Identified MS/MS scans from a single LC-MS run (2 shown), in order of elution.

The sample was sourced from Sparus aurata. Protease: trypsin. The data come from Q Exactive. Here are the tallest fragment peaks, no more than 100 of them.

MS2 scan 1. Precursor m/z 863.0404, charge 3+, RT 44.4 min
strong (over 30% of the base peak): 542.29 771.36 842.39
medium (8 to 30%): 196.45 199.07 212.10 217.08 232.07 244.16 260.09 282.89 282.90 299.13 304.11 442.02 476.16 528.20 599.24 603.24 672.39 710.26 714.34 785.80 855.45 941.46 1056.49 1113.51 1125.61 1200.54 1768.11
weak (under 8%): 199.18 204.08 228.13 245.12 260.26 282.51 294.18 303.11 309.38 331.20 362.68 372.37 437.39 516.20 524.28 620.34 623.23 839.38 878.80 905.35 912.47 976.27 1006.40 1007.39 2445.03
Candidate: SSSRN[Deamidated]STSESFSESGDVAGGDPNSPK
Posterior probability: 90%
Source protein: Programmed cell death protein 4 (pdcd4a, A0A671X7B3)
Precursor neutral mass: 2586.099 Da
Order not fixed by the main ion series: S1-E13, G20-D21, P22-N23, P25-K26
What each peak is:
int SE-H2O: 199.07
int PN: 212.10
int SE: 217.08
int VAG: 228.13
y2+: 244.16
int SGD: 260.09
int PNS: 299.13
int N[Deamidated]ST: 304.11
y3+: 331.20
b5-NH3+: 516.20
y5-H2O+: 524.28
y5+: 542.29
b6-NH3+: 603.24
y7+: 714.34
y8+: 771.36
y9+: 842.39
y10+: 941.46
b10-H2O+: 1006.40
b10-NH3+: 1007.39
y11+: 1056.49
y12+: 1113.51
y13+: 1200.54

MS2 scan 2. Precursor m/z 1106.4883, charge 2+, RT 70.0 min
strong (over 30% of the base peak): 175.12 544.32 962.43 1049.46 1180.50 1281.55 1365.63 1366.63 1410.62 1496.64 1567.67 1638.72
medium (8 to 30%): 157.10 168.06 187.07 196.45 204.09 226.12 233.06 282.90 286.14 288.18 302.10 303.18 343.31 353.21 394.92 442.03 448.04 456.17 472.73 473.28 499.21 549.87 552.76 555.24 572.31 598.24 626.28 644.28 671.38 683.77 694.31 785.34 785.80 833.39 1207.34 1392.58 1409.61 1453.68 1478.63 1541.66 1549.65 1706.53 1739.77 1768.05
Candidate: VGEDATAASQTMSEC[Carbamidomethyl]EAGLQR selected as M+1
Posterior probability: 99%
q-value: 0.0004
Precursor neutral mass: 2210.962 Da (M+1 peak)
Order not fixed by the main ion series: V1-G2, D4-A5, C15-E16, G18-L19
What each peak is:
b2+: 157.10
y1+: 175.12
int GE: 187.07
b3+: 286.14
int GED: 302.10
y2+: 303.18
y4+: 473.28
y5+: 544.32
b6-H2O+: 555.24
b7-H2O+: 626.28
b7+: 644.28
y7+: 833.39
y8+: 962.43
y9+: 1049.46
y10+: 1180.50
y11+: 1281.55
y12-NH3+: 1392.58
y12+: 1409.61
y12+ isotope: 1410.62
y13-H2O+: 1478.63
y13+: 1496.64
y14-H2O+: 1549.65
y14+: 1567.67
y15+: 1638.72
y16+: 1739.77